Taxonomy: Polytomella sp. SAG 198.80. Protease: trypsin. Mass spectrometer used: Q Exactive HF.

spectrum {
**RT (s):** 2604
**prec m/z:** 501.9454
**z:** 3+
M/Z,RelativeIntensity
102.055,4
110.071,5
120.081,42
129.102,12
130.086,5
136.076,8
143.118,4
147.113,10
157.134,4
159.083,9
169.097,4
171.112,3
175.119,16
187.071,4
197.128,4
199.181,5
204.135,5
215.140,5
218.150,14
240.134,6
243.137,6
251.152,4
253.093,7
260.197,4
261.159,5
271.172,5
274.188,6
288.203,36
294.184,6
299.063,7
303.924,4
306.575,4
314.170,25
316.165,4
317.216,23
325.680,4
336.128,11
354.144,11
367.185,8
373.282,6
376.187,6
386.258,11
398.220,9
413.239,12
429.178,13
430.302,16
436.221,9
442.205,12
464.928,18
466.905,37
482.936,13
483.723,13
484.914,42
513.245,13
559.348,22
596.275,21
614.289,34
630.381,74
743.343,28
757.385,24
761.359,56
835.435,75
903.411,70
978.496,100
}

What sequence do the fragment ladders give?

The precursor has m/z 501.9454 and charge 3+, which gives a neutral mass of 1502.814 Da.

y fragments, read from the C-terminus, starting with one water and one proton (19.018):
y1 147.113: +128.095 = K
y2 218.150: +71.037 = A
y3 317.216: +99.066 = V
y4 430.302: +113.086 = L/I
y5 559.348: +129.046 = E
y6 630.381: +71.033 = A
The gap from the last y ion to the whole peptide (MH+) is 873.44, which corresponds to a gap, left open

b series, reading in from the N-terminus, initial value a proton (1.007):
b2 261.159: +260.152 = maybe F + L/I; order not shown
b3 398.220: +137.061 = H
b4 513.245: +115.025 = D
b5 614.289: +101.044 = T
b6 761.359: +147.070 = F

Between the cleavages of b 761.359 and y 630.381, by the precursor mass: 113.09 = L/I

Combined: {260.152}HDTFLAELVAK. These steps give only the mass of each gap. Each L may be isoleucine.

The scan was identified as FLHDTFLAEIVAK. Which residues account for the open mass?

Gap 260.152 -> FL (260.152)
Its calculated mass is 1502.813 Da, and the precursor gives 1502.814.

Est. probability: 99%
Interpreted peaks:
* 102.055 = imm E
* 110.071 = imm H
* 120.081 = imm F
* 129.102 = y1-H2O
* 130.086 = y1-NH3
* 147.113 = y1
* 218.150 = y2
* 261.159 = b2
* 271.172 = y5-H2O^2
* 314.170 = int LAE
* 317.216 = y3
* 398.220 = b3
* 413.239 = int AEIV
* 430.302 = y4
* 513.245 = b4
* 559.348 = y5
* 614.289 = b5
* 630.381 = y6
* 743.343 = b6-H2O
* 761.359 = b6